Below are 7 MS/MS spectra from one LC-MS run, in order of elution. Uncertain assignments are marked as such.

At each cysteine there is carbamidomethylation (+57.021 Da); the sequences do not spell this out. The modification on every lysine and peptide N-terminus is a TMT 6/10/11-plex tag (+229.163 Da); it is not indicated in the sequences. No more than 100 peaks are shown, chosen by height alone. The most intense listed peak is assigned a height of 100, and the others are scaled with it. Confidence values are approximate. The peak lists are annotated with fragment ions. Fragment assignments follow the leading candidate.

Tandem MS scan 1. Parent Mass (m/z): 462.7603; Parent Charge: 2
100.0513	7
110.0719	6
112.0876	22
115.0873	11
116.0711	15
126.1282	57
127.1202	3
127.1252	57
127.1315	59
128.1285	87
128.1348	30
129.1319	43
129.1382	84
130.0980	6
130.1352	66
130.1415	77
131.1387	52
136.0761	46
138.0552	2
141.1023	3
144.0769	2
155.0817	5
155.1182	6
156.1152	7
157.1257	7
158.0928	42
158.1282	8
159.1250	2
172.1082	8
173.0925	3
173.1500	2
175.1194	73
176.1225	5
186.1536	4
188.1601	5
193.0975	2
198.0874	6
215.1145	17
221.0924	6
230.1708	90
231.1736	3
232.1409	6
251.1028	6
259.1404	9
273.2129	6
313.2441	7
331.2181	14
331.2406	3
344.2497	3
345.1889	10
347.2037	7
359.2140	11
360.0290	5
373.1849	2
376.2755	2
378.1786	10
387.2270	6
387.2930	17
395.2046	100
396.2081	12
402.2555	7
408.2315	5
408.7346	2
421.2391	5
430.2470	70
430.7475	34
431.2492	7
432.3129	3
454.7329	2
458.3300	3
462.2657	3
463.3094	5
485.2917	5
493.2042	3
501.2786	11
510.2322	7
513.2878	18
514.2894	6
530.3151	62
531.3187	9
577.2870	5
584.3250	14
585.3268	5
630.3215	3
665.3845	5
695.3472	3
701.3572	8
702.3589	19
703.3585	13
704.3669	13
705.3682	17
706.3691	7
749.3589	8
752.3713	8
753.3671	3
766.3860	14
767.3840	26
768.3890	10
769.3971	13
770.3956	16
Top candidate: not identified

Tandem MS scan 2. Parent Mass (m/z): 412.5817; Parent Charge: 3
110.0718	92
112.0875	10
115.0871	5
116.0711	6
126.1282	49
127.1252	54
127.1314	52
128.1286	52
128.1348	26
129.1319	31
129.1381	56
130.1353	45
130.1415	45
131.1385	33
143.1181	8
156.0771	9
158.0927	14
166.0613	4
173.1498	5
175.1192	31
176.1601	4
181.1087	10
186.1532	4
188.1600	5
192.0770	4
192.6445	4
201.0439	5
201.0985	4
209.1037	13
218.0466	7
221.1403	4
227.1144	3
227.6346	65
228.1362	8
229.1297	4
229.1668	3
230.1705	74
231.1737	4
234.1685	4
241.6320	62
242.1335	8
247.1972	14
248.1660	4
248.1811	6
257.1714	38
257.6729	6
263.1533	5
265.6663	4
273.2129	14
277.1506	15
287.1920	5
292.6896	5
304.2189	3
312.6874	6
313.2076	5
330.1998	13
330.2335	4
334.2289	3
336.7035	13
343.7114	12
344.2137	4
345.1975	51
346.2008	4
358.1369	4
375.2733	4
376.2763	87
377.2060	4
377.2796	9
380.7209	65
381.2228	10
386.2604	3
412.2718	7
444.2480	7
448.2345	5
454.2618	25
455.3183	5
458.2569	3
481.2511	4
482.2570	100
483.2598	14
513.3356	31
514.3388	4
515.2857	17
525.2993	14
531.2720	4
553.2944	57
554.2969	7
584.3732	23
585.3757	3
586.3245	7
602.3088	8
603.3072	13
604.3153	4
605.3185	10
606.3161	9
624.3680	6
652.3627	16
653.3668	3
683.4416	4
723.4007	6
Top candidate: no peptide assigned

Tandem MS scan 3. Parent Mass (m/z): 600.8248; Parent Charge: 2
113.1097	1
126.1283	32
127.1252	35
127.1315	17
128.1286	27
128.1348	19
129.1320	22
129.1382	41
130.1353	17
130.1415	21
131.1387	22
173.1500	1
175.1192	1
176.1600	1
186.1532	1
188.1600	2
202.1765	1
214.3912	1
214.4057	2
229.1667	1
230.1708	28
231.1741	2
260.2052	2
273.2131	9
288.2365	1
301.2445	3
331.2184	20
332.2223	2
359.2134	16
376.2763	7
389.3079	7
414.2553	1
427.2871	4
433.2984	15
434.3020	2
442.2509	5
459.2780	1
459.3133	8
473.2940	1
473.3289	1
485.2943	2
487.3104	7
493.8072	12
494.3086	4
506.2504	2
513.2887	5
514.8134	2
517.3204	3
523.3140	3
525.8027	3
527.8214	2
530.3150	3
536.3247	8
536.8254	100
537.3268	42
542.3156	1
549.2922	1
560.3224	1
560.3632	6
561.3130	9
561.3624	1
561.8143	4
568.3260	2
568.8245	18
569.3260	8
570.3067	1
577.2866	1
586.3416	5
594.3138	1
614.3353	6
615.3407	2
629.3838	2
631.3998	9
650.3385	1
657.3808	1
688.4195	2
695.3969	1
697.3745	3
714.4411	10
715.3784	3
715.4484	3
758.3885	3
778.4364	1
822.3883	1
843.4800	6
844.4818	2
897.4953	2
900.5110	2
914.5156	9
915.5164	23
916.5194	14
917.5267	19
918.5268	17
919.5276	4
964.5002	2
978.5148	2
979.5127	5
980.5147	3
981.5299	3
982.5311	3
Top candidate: unassigned

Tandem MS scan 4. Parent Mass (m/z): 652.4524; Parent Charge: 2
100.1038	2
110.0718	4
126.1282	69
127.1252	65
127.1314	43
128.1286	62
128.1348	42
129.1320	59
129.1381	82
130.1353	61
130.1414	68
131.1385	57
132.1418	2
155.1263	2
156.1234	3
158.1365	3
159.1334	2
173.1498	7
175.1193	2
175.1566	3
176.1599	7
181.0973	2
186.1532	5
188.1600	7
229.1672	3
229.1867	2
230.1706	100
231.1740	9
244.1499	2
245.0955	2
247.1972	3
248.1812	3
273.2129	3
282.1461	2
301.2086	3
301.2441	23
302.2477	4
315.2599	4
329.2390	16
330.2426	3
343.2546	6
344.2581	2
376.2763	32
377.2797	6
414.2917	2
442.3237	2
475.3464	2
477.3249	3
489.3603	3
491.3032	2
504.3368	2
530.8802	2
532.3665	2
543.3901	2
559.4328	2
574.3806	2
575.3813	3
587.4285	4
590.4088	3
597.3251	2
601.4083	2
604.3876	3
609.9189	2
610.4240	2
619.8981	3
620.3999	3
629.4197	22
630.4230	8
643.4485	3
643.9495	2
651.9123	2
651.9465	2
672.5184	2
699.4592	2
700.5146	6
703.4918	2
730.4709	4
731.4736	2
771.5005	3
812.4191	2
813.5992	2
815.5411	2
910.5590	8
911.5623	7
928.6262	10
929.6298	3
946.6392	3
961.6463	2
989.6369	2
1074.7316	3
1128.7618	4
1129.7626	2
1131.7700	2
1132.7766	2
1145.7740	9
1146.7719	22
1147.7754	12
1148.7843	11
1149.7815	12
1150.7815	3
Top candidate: none found

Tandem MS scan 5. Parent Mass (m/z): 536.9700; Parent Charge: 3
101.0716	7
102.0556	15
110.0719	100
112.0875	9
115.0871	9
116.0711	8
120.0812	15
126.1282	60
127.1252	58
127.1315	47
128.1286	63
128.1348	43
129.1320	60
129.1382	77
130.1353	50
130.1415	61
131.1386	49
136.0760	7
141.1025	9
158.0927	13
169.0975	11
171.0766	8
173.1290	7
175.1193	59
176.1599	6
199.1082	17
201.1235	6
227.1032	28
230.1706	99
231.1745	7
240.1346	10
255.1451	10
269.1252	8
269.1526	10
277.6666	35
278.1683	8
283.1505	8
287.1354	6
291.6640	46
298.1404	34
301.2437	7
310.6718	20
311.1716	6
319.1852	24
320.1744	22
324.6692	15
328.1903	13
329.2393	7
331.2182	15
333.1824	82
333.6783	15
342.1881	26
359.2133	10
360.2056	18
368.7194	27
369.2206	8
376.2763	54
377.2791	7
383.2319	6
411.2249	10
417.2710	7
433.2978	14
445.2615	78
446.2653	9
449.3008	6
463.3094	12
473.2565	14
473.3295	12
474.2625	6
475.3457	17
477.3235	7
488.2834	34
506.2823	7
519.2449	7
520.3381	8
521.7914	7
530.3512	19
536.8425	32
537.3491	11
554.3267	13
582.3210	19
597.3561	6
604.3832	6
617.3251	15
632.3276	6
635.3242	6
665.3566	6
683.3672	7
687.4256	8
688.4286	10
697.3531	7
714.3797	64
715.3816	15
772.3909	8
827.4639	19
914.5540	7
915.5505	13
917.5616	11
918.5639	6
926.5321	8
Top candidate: none found

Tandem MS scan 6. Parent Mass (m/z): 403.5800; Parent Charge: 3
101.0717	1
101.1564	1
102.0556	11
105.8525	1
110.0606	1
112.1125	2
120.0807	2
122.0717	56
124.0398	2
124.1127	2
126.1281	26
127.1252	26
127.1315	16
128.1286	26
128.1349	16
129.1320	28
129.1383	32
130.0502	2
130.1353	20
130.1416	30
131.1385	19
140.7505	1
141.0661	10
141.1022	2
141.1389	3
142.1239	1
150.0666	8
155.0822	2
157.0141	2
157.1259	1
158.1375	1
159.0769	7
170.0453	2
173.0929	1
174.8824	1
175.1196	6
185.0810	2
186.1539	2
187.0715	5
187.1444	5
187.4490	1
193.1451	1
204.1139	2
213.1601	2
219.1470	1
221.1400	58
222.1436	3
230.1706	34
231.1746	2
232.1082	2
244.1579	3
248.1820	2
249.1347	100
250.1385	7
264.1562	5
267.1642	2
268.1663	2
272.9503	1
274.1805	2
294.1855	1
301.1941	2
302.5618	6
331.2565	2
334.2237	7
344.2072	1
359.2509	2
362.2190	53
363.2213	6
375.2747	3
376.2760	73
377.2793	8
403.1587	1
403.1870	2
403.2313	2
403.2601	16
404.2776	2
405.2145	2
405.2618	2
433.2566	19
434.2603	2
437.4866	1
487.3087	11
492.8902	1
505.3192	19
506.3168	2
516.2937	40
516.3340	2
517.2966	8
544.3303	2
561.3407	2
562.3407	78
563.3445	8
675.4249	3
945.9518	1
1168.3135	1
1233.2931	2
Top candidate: unassigned

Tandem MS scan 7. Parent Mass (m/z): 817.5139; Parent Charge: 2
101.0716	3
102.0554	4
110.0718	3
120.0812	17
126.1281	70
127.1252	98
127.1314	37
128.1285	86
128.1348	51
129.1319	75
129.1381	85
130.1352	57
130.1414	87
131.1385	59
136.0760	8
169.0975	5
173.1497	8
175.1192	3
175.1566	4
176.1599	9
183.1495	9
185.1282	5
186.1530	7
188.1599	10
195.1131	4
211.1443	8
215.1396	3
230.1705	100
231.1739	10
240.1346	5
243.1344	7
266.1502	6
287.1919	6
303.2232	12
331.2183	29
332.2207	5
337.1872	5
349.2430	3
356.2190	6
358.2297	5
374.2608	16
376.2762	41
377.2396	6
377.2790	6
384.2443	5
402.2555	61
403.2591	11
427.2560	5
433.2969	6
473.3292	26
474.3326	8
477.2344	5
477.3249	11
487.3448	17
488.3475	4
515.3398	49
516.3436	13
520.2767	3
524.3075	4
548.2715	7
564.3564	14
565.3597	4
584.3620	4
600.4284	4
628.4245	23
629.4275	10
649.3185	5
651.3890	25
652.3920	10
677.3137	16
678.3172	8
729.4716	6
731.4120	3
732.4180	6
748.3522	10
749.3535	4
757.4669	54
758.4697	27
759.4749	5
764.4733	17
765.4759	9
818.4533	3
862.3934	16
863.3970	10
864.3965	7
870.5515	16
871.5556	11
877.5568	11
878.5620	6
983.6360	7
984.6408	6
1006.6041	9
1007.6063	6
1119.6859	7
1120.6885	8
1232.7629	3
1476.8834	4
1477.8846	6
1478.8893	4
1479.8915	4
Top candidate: unassigned

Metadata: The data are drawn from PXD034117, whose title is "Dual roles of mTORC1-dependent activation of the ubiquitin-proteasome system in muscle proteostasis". The sample analysed here came from Mus musculus. Sample details: material: skeletal muscle. Protease for the digest: trypsin. Analysis was carried out on Q Exactive HF.